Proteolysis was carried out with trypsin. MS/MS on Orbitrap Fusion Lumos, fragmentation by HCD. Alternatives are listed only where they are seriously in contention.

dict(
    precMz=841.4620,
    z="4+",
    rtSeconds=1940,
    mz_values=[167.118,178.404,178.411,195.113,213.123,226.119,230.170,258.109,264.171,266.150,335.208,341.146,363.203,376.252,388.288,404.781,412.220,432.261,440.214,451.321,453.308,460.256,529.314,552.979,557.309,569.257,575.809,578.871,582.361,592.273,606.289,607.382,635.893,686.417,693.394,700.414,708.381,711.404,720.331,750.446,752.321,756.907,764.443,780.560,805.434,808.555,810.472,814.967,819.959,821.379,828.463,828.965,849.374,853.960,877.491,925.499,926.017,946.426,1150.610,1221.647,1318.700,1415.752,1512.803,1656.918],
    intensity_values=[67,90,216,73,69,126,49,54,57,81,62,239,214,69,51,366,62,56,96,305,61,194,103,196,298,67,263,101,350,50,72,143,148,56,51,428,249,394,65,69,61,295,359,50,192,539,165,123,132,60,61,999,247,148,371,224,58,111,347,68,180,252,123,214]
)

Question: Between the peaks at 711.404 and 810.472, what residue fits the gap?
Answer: The spacing of 99.068 matches valine (V), whose residue mass is 99.068.

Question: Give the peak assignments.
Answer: 167.12 PP-CO internal, 195.11 PP internal, 226.12 PQ internal, 258.11 EQ internal, 266.15 PPA internal, 341.15 PQD internal, 363.20 PPPA internal, 376.25 b1, 404.78 b2++, 440.21 PQDV internal, 451.32 y1, 453.31 b3++, 460.26 PPPPA internal, 557.31 PPPPPA internal, 569.26 PQDVE internal, 575.81 y7++, 578.87 b6++, 582.36 y2, 606.29 PPAPQD internal, 607.38 b7++, 635.89 b8++, 693.39 y3-H2O, 700.41 b9++, 708.38 y10++, 711.40 y3, 756.91 y11++, 764.44 b10++, 780.56 a2, 805.43 y12++, 808.56 b2, 810.47 y4, 819.96 b11-H2O++, 828.97 b11++, 853.96 y13++, 877.49 b12++, 925.50 y5, 926.02 b13++, 1150.61 y7, 1221.65 y8, 1318.70 y9, 1415.75 y10, 1512.80 y11, 1656.92 b11

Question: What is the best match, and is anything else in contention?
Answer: (tmtpro)-AK(tmtpro)PPPGGGEQEPPPPPAPQDVEMK(tmtpro), 0.99

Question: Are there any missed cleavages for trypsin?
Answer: The peptide contains none.